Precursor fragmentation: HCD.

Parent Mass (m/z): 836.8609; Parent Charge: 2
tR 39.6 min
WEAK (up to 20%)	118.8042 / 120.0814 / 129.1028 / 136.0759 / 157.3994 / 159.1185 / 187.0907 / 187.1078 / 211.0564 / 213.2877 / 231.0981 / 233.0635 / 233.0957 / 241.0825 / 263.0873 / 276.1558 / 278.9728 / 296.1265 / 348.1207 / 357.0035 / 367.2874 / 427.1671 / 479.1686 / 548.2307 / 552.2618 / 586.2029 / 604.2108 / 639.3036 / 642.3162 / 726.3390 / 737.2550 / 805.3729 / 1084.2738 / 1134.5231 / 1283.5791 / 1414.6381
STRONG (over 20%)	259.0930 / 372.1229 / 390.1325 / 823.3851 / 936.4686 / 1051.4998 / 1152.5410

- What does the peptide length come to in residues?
  Number of residues: 14.

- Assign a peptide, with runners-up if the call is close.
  {"Q(deam)EMMTDLPSSFEEK": "secure"}

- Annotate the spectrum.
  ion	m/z
immonium F	120.0814
y1-H2O	129.1028
a2	231.0981
int(MT)	233.0957
b2-H2O	241.0825
b2	259.0930
int(MM)	263.0873
y2	276.1558
int(MTD)	348.1207
b3-H2O	372.1229
b3	390.1325
y4	552.2618
b5-H2O	604.2108
y5	639.3036
y6	726.3390
b6	737.2550
y7-H2O	805.3729
y7	823.3851
y8	936.4686
y9	1051.4998
y10-H2O	1134.5231
y10	1152.5410
y11	1283.5791
y12	1414.6381

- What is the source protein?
  Sterol carrier protein 2 (SCP2, P22307), residues 257 to 270.